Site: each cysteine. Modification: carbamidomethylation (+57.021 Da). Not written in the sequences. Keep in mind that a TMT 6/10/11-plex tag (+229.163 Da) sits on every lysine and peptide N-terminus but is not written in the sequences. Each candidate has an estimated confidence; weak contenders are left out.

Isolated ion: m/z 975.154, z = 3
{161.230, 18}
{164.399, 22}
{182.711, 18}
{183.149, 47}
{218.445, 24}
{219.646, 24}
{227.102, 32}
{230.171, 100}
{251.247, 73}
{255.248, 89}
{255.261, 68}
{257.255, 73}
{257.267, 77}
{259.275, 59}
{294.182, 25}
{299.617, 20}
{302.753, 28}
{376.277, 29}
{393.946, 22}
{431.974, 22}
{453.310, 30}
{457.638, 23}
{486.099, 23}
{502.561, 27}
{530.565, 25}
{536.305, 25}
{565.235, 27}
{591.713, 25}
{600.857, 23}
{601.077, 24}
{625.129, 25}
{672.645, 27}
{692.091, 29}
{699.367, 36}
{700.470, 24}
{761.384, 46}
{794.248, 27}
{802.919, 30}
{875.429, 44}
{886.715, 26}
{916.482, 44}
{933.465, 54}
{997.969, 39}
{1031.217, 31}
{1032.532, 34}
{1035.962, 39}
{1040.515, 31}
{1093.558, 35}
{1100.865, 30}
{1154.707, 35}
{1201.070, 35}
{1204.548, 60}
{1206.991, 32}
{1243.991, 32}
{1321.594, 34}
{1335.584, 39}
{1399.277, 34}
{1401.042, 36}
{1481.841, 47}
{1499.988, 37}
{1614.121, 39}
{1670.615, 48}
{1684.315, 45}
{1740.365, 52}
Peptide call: ISSEDNEEAMLGVSSLVYAYCK
Conf.: high, 90%
Monoisotopic mass: 2922.4397 Da
Matched intensity: 20%
Backbone bonds with an ion: 9 of 21
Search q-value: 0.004
Species: Mytilus galloprovincialis
Order not fixed by the main ion series: I1-D5, E7-A9, L11-L16, Y18-A19
Marked peaks: intact tag = 230.171, y1 = 376.277, y2 = 536.305, y3 = 699.367, b5 = 761.384, b6 = 875.429, y5 = 933.465, y6 = 1032.532, b9 = 1204.548, b10 = 1335.584

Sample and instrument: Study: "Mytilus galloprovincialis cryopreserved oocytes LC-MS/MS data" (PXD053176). Derived from Mytilus galloprovincialis. Recorded for this sample: material: oocytes; multiplexed conditions: seawater control, DMSO 1.5 M, ethylene glycol 1.5 M, each cryoprotectant with flash freezing or monitored slow freezing; fraction: 5. Proteins were subjected to digestion with trypsin. The peptides were measured on LTQ Orbitrap Elite.